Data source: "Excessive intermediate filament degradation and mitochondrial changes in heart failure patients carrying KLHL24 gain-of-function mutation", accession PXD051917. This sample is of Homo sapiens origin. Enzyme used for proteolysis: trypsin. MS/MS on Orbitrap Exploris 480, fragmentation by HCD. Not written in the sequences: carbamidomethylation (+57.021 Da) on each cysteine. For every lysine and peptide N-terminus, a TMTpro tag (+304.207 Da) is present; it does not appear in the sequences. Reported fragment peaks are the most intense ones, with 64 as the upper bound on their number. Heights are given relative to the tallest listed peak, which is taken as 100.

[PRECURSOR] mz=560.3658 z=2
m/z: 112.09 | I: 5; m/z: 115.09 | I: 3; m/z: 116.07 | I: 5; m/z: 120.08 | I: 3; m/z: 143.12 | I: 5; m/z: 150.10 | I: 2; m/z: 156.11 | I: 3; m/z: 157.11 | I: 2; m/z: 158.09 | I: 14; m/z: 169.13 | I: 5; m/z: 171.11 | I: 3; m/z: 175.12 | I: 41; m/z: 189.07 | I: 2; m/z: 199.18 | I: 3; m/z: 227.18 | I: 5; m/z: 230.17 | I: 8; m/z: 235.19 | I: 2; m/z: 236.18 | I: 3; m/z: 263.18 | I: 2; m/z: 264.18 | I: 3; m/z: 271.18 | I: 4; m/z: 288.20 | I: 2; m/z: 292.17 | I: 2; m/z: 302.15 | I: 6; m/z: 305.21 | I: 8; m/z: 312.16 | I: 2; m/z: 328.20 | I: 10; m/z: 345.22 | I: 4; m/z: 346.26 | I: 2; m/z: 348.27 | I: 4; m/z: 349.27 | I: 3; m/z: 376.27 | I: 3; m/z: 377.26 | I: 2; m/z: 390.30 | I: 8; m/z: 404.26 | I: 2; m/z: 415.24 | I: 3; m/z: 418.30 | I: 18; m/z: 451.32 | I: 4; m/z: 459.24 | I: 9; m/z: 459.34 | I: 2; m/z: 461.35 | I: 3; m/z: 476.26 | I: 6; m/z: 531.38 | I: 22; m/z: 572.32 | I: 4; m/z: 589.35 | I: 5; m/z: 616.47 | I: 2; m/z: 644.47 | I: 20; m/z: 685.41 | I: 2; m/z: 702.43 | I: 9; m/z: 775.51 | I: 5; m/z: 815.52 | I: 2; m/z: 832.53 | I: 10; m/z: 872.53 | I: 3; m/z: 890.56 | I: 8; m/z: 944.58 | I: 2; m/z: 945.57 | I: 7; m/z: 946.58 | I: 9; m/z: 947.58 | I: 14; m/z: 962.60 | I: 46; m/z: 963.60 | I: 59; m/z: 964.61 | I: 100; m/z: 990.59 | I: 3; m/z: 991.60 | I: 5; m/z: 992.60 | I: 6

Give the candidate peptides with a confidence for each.
ILLMGLR
Estimated confidence: confident
Lower-ranked matches: nothing close

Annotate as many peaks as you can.
175.12: y1
288.20: y2
345.22: y3
476.26: y4
589.35: y5
702.43: y6
418.30: b1
531.38: b2
644.47: b3
775.51: b4
832.53: b5
157.11: y1-H2O
158.09: y1-NH3
271.18: y2-NH3
328.20: y3-NH3
459.24: y4-NH3
572.32: y5-NH3
685.41: y6-NH3
390.30: a1
616.47: a3
302.15: int. LMG
415.24: int. LLMG
112.09: R-NH3 immonium
305.21: cleaved tag